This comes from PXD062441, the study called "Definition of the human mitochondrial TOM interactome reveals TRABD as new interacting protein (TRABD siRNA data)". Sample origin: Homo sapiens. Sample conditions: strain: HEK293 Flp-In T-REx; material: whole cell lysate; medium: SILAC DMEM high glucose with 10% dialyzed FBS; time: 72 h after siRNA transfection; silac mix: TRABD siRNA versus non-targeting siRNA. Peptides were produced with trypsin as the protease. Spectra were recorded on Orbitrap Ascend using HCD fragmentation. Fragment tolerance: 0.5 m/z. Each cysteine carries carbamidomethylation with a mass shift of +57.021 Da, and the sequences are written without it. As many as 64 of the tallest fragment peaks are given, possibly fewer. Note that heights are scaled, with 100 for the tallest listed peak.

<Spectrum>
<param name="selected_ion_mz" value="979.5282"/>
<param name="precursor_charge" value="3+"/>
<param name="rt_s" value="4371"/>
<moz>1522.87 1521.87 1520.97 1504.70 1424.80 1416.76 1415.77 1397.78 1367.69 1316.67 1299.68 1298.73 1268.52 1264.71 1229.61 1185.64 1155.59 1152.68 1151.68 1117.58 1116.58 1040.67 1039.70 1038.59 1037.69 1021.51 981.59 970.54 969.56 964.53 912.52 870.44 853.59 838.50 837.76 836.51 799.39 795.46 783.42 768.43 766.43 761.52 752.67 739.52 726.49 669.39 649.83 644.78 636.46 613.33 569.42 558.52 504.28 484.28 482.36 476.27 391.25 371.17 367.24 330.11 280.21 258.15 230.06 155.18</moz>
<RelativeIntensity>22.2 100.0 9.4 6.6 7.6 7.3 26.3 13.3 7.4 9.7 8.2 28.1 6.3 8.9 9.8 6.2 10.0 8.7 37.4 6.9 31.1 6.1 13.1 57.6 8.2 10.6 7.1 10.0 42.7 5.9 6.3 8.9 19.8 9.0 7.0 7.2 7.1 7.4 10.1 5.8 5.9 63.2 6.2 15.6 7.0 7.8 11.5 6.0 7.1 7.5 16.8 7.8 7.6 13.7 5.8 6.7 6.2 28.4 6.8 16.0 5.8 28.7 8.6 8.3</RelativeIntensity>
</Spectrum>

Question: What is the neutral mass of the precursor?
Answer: M = (m/z − 1.00728) × 3 = 2935.563 Da.

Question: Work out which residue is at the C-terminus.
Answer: Lysine, written K.

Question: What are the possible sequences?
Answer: GLYGIK[+8.0142]DDVFLSVPCILGQNGISDLVK[+8.0142], 99%

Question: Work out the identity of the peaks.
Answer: 155.18 -> y1; 367.24 -> y3; 391.25 -> b4; 482.36 -> y4; 504.28 -> b5; 569.42 -> y5; 739.52 -> y7; 761.52 -> y14++; 836.51 -> y8-NH3; 853.59 -> y8; 870.44 -> b8; 964.53 -> y9-NH3; 969.56 -> b9; 970.54 -> b9 iso1; 981.59 -> y9; 1021.51 -> y10-NH3; 1038.59 -> y10; 1039.70 -> y10 iso1; 1116.58 -> b10; 1117.58 -> b10 iso1; 1151.68 -> y11; 1152.68 -> y11 iso1; 1229.61 -> b11; 1264.71 -> y12; 1298.73 -> b12-H2O; 1316.67 -> b12; 1397.78 -> b13-H2O; 1415.77 -> b13; 1416.76 -> b13 iso1; 1424.80 -> y13; 1521.87 -> y14; 1522.87 -> y14 iso1

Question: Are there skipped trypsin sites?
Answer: No missed sites.